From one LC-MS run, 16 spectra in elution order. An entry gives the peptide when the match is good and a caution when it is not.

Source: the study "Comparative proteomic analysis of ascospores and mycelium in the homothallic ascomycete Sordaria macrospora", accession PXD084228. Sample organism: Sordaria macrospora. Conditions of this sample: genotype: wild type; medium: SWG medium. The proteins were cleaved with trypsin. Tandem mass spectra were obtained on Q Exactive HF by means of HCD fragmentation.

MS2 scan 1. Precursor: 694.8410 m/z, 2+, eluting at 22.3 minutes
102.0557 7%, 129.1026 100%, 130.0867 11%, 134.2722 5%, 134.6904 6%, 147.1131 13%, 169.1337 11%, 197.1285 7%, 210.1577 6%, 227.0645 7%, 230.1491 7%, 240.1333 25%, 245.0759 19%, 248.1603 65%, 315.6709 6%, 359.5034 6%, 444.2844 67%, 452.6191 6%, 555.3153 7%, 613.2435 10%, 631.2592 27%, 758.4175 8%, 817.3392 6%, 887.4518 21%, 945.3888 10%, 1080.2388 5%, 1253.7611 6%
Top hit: (fo)-SEEKEWQPVTK [0.85] / anything else [0.15]
What each peak is: y1 147.1131, y2 248.1603, y4 444.2844, y6 758.4175, y7 887.4518, b2 245.0759, b5 631.2592, b6 817.3392, b7 945.3888, y1-H2O 129.1026, y1-NH3 130.0867, y2-H2O 230.1491, y5-NH3 555.3153, b2-H2O 227.0645, b5-H2O 613.2435, internal PV-CO 169.1337, internal PV 197.1285, imm. E 102.0557

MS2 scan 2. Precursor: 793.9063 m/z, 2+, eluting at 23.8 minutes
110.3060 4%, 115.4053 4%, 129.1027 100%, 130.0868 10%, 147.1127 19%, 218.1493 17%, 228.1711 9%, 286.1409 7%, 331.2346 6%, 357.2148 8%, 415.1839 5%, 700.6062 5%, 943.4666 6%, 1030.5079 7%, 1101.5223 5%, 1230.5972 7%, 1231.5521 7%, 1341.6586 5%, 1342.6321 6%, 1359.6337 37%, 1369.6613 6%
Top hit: VKEEASEYAQVLAK with a sodium ion in place of a proton (+21.982 Da); the site is not settled [0.40] / anything else [0.60]
What each peak is: y1 147.1127, y2 218.1493, y3 331.2346, y9 1030.5079, y11 1230.5972, y12 1359.6337, b2 228.1711, b3 357.2148, b12 1369.6613, y1-H2O 129.1027, y1-NH3 130.0868, y12-NH3 1342.6321, a12 1341.6586

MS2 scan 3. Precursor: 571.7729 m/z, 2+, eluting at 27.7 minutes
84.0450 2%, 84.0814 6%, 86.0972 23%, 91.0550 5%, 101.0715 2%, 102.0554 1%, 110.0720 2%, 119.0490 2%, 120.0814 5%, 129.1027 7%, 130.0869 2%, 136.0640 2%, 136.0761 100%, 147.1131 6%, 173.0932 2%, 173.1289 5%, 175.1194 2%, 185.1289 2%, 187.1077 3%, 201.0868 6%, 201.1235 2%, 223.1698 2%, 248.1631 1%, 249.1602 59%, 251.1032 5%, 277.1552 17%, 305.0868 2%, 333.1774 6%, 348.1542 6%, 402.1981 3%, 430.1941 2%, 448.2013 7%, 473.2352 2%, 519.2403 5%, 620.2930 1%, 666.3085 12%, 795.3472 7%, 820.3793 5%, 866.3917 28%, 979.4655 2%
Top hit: YLAEFAS(fo)GEK [0.90]
What each peak is: y1 147.1131, y3 333.1774, y4 448.2013, y5 519.2403, y6 666.3085, y7 795.3472, y8 866.3917, y9 979.4655, b2 277.1552, y1-H2O 129.1027, y1-NH3 130.0869, y4-H2O 430.1941, a2 249.1602, internal AE-CO 173.0932, internal LA 185.1289, internal AE 201.0868, internal AEF 348.1542, imm. E-H2O 84.0450, imm. K-NH3 84.0814, imm. L/I 86.0972, imm. E 102.0554, imm. F 120.0814, imm. Y 136.0761

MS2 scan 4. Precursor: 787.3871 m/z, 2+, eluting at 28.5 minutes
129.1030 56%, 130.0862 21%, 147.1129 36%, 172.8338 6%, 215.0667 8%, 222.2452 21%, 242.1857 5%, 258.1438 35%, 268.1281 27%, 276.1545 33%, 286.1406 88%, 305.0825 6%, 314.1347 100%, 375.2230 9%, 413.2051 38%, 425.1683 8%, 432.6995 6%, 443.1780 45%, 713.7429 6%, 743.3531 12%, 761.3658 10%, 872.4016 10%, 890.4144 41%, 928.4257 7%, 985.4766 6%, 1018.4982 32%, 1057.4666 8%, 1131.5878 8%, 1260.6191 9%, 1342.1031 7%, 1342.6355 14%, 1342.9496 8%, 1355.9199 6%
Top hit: (fo)-EGVELKEDEQLEK [0.90]
What each peak is: y1 147.1129, y2 276.1545, y6 761.3658, y7 890.4144, y8 1018.4982, y9 1131.5878, y10 1260.6191, b2 215.0667, b3 314.1347, b4 443.1780, b8 928.4257, b9 1057.4666, y1-H2O 129.1030, y1-NH3 130.0862, y2-H2O 258.1438, y6-H2O 743.3531, y7-H2O 872.4016, b4-H2O 425.1683, a3 286.1406, internal LK 242.1857

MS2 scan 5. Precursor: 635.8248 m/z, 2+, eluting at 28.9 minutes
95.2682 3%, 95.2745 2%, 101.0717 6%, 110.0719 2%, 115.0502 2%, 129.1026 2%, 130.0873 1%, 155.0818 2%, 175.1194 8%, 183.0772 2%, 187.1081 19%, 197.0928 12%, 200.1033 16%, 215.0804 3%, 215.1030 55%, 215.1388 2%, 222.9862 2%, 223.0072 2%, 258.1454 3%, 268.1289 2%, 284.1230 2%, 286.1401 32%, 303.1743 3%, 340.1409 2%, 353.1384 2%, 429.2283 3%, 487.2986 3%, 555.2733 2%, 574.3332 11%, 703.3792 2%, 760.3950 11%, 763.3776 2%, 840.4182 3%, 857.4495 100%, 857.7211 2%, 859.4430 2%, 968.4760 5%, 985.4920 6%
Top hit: (fo)-SVAQPGESALQR [0.75] / S(fo)VAQPGESALQR [0.15]
What each peak is for the leading candidate: y1 175.1194, y2 303.1743, y4 487.2986, y5 574.3332, y6 703.3792, y7 760.3950, y8 857.4495, y8++ 429.2283, b2 215.1030, b3 286.1401, b10 968.4760, y8-NH3 840.4182, b2-H2O 197.0928, b3-H2O 268.1289, a2 187.1081, a3 258.1454, internal PG 155.0818, internal AQ 200.1033, internal PGE 284.1230, imm. Q 101.0717

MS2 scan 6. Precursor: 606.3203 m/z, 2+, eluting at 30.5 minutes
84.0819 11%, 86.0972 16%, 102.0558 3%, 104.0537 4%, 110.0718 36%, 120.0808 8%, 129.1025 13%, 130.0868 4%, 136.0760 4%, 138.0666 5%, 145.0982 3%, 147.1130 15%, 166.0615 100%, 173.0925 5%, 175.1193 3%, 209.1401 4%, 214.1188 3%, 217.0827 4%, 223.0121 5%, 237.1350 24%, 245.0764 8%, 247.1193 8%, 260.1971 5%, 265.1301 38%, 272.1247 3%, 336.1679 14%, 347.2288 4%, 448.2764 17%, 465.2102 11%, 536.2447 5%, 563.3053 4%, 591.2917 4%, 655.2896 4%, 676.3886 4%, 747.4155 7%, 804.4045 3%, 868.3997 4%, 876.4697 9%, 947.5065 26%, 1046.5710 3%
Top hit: (fo)-HVAEAIDTSLK [0.90]
What each peak is: y1 147.1130, y2 260.1971, y3 347.2288, y4 448.2764, y5 563.3053, y6 676.3886, y8 876.4697, y9 947.5065, y10 1046.5710, b1 166.0615, b2 265.1301, b3 336.1679, b4 465.2102, b5 536.2447, y1-H2O 129.1025, y1-NH3 130.0868, b2-H2O 247.1193, a1 138.0666, a2 237.1350, internal DT 217.0827, internal AEA 272.1247, imm. K-NH3 84.0819, imm. L/I 86.0972, imm. E 102.0558, imm. H 110.0718

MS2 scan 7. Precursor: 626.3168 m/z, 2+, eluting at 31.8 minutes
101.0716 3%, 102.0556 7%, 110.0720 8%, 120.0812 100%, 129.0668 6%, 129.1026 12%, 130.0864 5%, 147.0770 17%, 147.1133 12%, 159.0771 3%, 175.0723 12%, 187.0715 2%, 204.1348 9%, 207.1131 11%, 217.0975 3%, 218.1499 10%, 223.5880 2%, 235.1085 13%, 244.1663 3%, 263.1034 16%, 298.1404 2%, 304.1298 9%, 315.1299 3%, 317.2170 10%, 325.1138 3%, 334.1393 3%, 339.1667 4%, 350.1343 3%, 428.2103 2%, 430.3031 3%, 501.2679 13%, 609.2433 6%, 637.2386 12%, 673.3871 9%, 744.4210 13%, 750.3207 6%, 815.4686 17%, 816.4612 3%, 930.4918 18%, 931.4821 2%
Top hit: SSFDAAS(fo)QIVAK [0.90]
What each peak is: y1 147.1133, y2 218.1499, y3 317.2170, y4 430.3031, y6 673.3871, y7 744.4210, y8 815.4686, y9 930.4918, b2 175.0723, y1-H2O 129.1026, y1-NH3 130.0864, b3-H2O 304.1298, a2 147.0770, internal DA-CO 159.0771, internal DA 187.0715, internal SF-CO 207.1131, internal SF-H2O 217.0975, internal SF 235.1085, internal FD 263.1034, internal AS(fo)Q 315.1299, internal FDA 334.1393, internal SFD 350.1343, imm. Q 101.0716, imm. F 120.0812

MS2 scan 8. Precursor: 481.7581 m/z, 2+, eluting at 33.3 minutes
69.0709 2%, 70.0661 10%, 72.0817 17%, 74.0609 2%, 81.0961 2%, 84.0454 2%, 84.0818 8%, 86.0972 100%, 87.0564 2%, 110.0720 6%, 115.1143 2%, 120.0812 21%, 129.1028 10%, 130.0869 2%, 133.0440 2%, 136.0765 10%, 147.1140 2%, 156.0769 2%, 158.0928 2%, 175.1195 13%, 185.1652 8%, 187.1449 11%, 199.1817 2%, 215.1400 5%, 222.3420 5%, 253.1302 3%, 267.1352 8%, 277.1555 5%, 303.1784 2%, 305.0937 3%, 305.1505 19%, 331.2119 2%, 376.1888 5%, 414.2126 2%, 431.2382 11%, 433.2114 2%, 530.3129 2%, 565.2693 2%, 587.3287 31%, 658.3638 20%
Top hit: (fo)-YIAGVQQR [0.85] / anything else [0.15]
What each peak is: y1 175.1195, y2 303.1784, y3 431.2382, y4 530.3129, y5 587.3287, y6 658.3638, b2 305.1505, b3 376.1888, b4 433.2114, y1-NH3 158.0928, y3-NH3 414.2126, a2 277.1555, imm. V 72.0817, imm. Q-NH3 84.0454, imm. L/I 86.0972, imm. Y 136.0765

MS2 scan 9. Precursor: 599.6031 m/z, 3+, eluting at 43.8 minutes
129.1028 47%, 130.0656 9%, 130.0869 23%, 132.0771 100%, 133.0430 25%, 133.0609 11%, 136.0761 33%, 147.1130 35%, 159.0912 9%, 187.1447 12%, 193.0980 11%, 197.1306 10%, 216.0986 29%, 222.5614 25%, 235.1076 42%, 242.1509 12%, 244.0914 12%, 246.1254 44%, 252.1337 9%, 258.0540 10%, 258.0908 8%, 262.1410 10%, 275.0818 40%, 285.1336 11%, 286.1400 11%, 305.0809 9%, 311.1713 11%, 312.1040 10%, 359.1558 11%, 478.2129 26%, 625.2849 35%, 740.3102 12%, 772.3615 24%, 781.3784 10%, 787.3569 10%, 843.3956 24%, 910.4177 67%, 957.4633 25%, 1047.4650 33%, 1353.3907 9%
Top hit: NC(cam)LTNFHGLDFTS(fo)DK [0.80] / NC(cam)LTNFHGLDFT(fo)SDK [0.10]
What each peak is for the leading candidate: y1 147.1130, y2 262.1410, y4 478.2129, y5 625.2849, y6 740.3102, y8 910.4177, b2 275.0818, y1-H2O 129.1028, y1-NH3 130.0869, y3-H2O 359.1558, b2-NH3 258.0540, internal GLD 286.1400, imm. C(cam) 133.0430

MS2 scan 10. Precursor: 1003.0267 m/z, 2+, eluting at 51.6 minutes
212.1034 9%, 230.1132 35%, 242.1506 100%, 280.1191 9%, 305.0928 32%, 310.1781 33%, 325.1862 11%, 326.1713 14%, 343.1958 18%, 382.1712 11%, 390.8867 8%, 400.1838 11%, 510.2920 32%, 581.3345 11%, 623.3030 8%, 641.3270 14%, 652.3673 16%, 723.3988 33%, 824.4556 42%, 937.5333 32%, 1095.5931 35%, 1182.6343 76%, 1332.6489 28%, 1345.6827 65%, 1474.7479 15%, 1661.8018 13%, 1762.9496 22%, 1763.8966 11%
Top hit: LQTSTQYSSALTAAASIYK picked at isotope +1 [0.95]
What each peak is: y2 310.1781, y4 510.2920, y5 581.3345, y6 652.3673, y7 723.3988, y8 824.4556, y9 937.5333, y11 1095.5931, y12 1182.6343, y13 1345.6827, b2 242.1506, b3 343.1958, b3-H2O 325.1862, b3-NH3 326.1713, b6-H2O 641.3270, internal QT-H2O 212.1034, internal QT 230.1132

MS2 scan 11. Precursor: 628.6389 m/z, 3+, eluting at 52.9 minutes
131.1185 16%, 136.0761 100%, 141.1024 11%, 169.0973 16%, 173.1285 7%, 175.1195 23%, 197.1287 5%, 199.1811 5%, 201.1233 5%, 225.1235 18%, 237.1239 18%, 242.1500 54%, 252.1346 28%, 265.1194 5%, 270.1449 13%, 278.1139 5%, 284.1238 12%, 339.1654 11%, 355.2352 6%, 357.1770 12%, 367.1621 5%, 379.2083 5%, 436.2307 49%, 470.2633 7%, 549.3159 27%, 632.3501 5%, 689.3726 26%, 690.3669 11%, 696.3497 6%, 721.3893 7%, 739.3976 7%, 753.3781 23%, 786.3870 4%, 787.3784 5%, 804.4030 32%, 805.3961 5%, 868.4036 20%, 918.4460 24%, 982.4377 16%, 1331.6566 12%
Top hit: IQLDPATYNN(deam)GM(ox)IGGFR [0.90]
What each peak is: y1 175.1195, y3 379.2083, y4 436.2307, y5 549.3159, y6 696.3497, y7 753.3781, y8 868.4036, y9 982.4377, b2 242.1500, b3 355.2352, b4 470.2633, b7 739.3976, y6-CH4SO 632.3501, y7-CH4SO 689.3726, y8-CH4SO 804.4030, y9-CH4SO 918.4460, b2-NH3 225.1235, b7-H2O 721.3893, internal PA-CO 141.1024, internal PA 169.0973, internal TY-CO 237.1239, internal PAT-H2O 252.1346, internal TY 265.1194, internal PAT 270.1449, internal YN 278.1139, internal DPA 284.1238, internal QLD 357.1770, imm. Y 136.0761

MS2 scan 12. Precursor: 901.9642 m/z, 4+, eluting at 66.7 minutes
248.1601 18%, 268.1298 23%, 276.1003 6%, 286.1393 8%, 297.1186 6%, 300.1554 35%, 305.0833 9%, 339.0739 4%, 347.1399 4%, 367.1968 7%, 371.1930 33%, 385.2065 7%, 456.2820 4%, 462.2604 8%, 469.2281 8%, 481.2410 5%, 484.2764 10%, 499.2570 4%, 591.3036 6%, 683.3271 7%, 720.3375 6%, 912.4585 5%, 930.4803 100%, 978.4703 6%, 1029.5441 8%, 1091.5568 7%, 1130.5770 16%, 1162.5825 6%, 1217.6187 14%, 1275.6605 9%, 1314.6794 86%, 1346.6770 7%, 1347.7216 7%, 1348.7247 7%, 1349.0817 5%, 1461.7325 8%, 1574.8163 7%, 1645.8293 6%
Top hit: AVEAINAQGIEHIDIAIANAGAM(ox)PSTVPIEEVDTK picked at isotope +1 [0.80] / AVEAINAQGIEHIDIAIAN(deam)AGAM(ox)PSTVPIEEVDTK [0.05]
What each peak is for the leading candidate: y2 248.1601, y4 462.2604, y5 591.3036, y6 720.3375, y8 930.4803, y9 1029.5441, y11 1217.6187, y12 1314.6794, b3 300.1554, b4 371.1930, b5 484.2764, b14 1461.7325, b15 1574.8163, y8-H2O 912.4585, a5 456.2820, internal PST-H2O 268.1298, internal GAM(ox) 276.1003, internal PST 286.1393, internal AGAM(ox) 347.1399, internal PSTV 385.2065, internal PIEE 469.2281, internal PIEEVD 683.3271

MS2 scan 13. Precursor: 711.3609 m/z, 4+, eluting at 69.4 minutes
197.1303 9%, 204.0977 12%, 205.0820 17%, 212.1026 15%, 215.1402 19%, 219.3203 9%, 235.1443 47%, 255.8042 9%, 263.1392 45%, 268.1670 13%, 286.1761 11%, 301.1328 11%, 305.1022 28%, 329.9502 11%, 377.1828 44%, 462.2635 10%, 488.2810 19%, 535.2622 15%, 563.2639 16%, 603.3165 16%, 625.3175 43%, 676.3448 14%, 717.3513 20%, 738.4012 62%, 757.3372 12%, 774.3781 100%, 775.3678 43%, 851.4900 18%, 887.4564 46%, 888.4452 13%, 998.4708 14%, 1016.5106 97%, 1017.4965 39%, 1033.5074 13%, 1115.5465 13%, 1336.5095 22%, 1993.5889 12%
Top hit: APVVEEIITSGSGTAENAVELGNDEIAR picked at isotope +1 [0.85] / APVVEEIITSGSGTAEN(deam)AVELGNDEIAR [0.05]
What each peak is for the leading candidate: y4 488.2810, y5 603.3165, y6 717.3513, y7 774.3781, y8 887.4564, y9 1016.5106, b3 268.1670, b6 625.3175, b7 738.4012, b8 851.4900, y7-NH3 757.3372, y9-H2O 998.4708, internal PV 197.1303, internal IT 215.1402

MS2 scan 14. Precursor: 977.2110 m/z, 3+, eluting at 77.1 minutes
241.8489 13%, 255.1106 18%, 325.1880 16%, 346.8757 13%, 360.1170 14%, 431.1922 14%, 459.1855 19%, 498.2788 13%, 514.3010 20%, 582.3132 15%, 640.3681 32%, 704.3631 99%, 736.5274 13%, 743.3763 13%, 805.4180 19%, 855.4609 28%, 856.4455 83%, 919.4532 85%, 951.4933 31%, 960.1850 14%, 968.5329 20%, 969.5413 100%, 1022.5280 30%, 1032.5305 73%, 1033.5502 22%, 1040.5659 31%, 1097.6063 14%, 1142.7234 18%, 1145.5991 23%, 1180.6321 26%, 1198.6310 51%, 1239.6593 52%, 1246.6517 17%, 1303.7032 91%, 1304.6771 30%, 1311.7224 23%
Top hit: KGQTVNDIIAGTIGGTVGTLLNTPM(ox)DVVK picked at isotope +1 [0.90]
What each peak is: y6 704.3631, y7 805.4180, y8 919.4532, y9 1032.5305, y11 1246.6517, y12 1303.7032, b5 514.3010, b7 743.3763, b8 856.4455, b9 969.5413, b10 1040.5659, b11 1097.6063, b12 1198.6310, b13 1311.7224, y6-CH4SO 640.3681, y8-CH4SO 855.4609, y9-CH4SO 968.5329, b12-H2O 1180.6321

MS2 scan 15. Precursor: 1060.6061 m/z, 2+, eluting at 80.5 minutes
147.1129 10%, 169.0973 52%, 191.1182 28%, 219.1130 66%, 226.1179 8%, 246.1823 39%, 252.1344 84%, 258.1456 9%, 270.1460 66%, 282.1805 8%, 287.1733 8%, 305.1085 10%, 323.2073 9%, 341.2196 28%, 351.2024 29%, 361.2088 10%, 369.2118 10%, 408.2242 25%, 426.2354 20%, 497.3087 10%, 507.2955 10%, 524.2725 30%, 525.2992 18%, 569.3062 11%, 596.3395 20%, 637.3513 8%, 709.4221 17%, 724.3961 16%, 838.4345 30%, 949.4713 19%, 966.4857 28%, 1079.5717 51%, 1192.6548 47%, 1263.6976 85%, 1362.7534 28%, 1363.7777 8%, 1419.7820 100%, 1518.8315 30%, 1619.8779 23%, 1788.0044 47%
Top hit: FAIPATVGVALLQNSIYDVK picked at isotope +1 [0.99]
What each peak is: y1 147.1129, y2 246.1823, y3 361.2088, y4 524.2725, y5 637.3513, y6 724.3961, y7 838.4345, y8 966.4857, y9 1079.5717, y10 1192.6548, y11 1263.6976, y12 1362.7534, y13 1419.7820, y14 1518.8315, y15 1619.8779, y17 1788.0044, b2 219.1130, y8-NH3 949.4713, a2 191.1182, internal PA 169.0973, internal PAT-H2O 252.1344, internal TVG 258.1456, internal PAT 270.1460, internal AIP 282.1805, internal GVAL 341.2196, internal PATV 369.2118, internal PATVG 426.2354

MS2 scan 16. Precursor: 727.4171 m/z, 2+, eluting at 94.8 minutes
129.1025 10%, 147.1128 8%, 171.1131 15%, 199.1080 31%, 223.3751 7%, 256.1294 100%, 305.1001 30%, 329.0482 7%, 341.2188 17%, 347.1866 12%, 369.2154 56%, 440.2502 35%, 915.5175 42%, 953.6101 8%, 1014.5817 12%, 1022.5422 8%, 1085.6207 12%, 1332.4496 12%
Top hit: (fo)-GIGLAVVQDLLEAK [0.90]
What each peak is: y1 147.1128, y8 915.5175, y9 1014.5817, y10 1085.6207, b2 199.1080, b3 256.1294, b4 369.2154, b5 440.2502, y1-H2O 129.1025, a2 171.1131, a4 341.2188